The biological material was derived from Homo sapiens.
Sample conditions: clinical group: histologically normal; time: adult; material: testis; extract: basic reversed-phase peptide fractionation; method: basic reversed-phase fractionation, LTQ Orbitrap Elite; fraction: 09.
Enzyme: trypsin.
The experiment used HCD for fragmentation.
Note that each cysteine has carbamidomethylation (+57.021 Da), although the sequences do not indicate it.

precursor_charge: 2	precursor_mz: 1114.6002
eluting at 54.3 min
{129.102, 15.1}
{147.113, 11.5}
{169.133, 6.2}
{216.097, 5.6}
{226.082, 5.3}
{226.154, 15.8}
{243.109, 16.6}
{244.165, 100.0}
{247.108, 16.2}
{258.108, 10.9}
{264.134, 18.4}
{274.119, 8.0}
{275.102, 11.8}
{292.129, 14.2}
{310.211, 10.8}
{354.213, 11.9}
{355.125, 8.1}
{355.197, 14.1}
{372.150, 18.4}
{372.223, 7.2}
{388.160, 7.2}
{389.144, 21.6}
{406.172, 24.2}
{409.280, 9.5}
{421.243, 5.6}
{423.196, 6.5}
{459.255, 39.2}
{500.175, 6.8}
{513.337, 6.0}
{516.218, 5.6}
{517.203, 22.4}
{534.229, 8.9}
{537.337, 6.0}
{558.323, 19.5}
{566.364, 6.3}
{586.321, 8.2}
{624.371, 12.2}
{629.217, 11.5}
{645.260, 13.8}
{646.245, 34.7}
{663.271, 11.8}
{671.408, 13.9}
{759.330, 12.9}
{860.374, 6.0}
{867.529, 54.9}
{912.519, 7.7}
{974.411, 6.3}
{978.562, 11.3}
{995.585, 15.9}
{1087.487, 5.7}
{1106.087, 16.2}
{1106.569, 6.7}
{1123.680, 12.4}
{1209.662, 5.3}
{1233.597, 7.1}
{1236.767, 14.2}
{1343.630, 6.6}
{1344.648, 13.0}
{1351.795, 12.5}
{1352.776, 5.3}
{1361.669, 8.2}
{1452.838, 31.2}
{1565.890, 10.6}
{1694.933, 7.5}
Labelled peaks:
ion	m/z
y1	147.113
y2	244.165
y3	372.223
y4	459.255
y5	558.323
y6	671.408
y8	867.529
y9	995.585
y10	1123.680
y11	1236.767
y12	1351.795
y13	1452.838
b2	292.129
b3	406.172
b4	534.229
b5	663.271
b11	1361.669
y1-H2O	129.102
y2-H2O	226.154
y3-H2O	354.213
y3-NH3	355.197
y9-NH3	978.562
b2-H2O	274.119
b2-NH3	275.102
b3-H2O	388.160
b3-NH3	389.144
b4-H2O	516.218
b4-NH3	517.203
b5-H2O	645.260
b5-NH3	646.245
b6-NH3	759.330
b7-NH3	860.374
b8-H2O	974.411
b11-NH3	1344.648
a2	264.134
prec-NH3++	1106.087
internal SQ	216.097
internal NQ	243.109
internal QE	258.108
internal PVL	310.211
internal NQE	372.150
internal PVLV	409.280
internal PVLVSQ	624.371
Assignment: QYNQEITDLKQPVLVSQPK (prob. 99%)
PTMs: none
Mass error: +0.4 ppm
Explained intensity: 83%
Protein match: Piwi-like protein 1 (PIWIL1, Q96J94)
Organism: Homo sapiens